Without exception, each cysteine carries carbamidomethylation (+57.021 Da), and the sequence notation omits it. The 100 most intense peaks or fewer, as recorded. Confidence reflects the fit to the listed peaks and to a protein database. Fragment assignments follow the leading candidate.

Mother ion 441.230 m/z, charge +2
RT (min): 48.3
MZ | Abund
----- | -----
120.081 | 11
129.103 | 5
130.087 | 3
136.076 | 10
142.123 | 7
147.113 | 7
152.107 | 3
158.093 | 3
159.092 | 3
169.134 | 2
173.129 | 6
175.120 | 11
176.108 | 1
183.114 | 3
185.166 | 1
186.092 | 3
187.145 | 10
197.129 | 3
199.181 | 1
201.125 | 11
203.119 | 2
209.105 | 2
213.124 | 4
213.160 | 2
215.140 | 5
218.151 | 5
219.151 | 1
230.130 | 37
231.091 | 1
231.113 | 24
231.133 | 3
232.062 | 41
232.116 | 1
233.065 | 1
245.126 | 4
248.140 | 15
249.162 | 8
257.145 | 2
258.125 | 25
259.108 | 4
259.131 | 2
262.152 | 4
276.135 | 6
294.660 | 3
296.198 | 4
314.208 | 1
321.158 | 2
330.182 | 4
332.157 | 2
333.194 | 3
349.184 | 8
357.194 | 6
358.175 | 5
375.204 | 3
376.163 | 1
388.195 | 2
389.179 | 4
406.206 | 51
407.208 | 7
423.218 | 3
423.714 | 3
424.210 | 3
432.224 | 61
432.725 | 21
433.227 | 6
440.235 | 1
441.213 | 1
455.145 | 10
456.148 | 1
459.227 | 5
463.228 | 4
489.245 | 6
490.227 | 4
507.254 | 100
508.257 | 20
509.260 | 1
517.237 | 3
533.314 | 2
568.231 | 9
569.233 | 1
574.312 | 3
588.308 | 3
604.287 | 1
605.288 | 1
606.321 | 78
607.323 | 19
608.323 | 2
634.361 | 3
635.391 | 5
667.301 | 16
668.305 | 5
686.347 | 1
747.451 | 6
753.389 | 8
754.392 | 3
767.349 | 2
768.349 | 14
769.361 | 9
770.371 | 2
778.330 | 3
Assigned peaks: y1 +R at 175.12 | y2 +S at 262.15 | y3 +S at 349.18 | y4 +G at 406.21 | y5 +T at 507.25 | y6 +V at 606.32 | y7 +F at 753.39 | b2 +QF at 276.14 | b3 +V at 375.20 | y1-NH3 at 158.09 | y2-NH3 at 245.13 | y3-NH3 at 332.16 | y4-H2O at 388.20 | y4-NH3 at 389.18 | y5-H2O at 489.25 | y5-NH3 at 490.23 | y6-H2O at 588.31 | y6-H2O++ at 294.66 | b2-H2O at 258.13 | b2-NH3 at 259.11 | b3-H2O at 357.19 | b3-NH3 at 358.18 | b4-NH3 at 459.23 | a2 at 248.14 | p-H2O++ at 432.22 | VT-CO internal at 173.13 | VT-H2O internal at 183.11 | VT internal at 201.13 | immonium F at 120.08 | b2-H2O M+1 at 259.13 | y4 M+1 at 407.21 | p-H2O++ M+1 at 432.73 | p-H2O++ M+2 at 433.23 | y5 M+1 at 508.26 | y5 M+2 at 509.26 | y6 M+1 at 607.32 | y6 M+2 at 608.32 | y7 M+1 at 754.39
Leading candidate: QFVTGSSR (confident)
Chemical formula: C37H60N12O13 | Calculated mass: 880.4403 Da | Intensity explained: 62% | Backbone bonds with an ion: 7 of 7 | Observed mass: 880.445 Da

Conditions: The material is from Homo sapiens. The fragmentation method was HCD.